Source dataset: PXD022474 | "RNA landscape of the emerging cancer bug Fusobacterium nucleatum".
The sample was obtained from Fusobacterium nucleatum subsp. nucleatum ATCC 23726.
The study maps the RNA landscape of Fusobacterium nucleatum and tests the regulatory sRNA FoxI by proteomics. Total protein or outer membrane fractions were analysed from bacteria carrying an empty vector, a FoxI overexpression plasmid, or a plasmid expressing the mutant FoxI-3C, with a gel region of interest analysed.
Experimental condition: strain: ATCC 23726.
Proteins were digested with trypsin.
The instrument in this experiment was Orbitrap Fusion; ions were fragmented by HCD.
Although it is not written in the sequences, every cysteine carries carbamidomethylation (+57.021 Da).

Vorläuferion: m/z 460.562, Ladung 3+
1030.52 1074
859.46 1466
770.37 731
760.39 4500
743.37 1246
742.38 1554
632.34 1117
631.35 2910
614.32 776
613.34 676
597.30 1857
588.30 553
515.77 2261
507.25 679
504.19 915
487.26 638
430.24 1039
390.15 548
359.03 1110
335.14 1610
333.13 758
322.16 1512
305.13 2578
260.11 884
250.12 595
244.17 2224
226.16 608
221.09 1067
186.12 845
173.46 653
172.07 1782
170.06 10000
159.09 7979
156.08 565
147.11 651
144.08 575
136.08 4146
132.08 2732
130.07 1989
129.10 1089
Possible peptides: no confident match